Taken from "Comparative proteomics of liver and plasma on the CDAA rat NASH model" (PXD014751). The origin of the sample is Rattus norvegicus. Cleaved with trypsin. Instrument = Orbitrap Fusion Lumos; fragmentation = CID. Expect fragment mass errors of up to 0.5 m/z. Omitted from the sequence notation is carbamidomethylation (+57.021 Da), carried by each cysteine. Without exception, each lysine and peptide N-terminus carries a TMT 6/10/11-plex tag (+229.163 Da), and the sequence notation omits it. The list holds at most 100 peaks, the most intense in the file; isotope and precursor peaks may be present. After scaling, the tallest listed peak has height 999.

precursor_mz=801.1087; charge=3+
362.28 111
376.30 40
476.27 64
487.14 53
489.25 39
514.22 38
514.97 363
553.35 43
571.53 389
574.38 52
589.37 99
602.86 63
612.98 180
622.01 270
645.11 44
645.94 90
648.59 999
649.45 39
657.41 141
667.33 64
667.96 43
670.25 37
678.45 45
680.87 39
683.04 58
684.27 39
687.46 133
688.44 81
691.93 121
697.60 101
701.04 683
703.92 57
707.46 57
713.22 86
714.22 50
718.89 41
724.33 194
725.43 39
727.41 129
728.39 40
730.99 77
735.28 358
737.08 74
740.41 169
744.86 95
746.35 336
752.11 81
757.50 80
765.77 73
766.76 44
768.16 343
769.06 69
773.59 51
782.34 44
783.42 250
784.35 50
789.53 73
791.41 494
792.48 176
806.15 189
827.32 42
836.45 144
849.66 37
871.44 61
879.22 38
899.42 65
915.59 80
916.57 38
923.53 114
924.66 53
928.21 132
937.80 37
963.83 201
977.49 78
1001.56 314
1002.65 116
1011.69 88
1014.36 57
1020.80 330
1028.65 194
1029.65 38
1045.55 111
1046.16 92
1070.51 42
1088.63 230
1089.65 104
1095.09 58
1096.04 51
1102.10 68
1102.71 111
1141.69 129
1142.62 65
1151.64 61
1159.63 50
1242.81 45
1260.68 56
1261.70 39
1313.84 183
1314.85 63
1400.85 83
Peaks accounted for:
362.28: y(3)
476.27: y(4)
514.97: b(9)++
574.38: b(4)
589.37: y(5)
612.98: b(11)-H2O++
622.01: b(11)++
648.59: b(12)-H2O++
657.41: b(12)++
687.46: b(5)
691.93: b(13)-H2O++
701.04: b(13)++
740.41: b(14)-H2O++
783.42: b(7)-H2O
784.35: b(7)-H2O M+1
791.41: y(7)
792.48: y(7) M+1
806.15: b(15)++
915.59: b(8)
916.57: b(8) M+1
963.83: b(18)++
1001.56: y(9)
1002.65: y(9) M+1
1011.69: b(19)-H2O++ or b(9)-NH3
1020.80: b(19)++
1028.65: b(9)
1029.65: b(9) M+1
1088.63: y(10)
1089.65: y(10) M+1
1141.69: b(10)
1159.63: y(11)
1242.81: b(11)
1260.68: y(12)
1261.70: y(12) M+1
1313.84: b(12)
1314.85: b(12) M+1
1400.85: b(13)
Peptide call: SVASIGGNIITASPISDLNPVF (99%)
Modified residues: only the fixed ones
Theoretical neutral mass: 2400.3103 Da
Error: -2.5 ppm
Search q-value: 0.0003
Protein match: Xanthine dehydrogenase/oxidase (Xdh, P22985)
Residues: 343-364
Protein's organism: Rattus norvegicus
Specificity: one end was not made by the enzyme
Order not shown by the fragments: S1-S4, G6-N8, P14-I15, S16-D17, P20-F22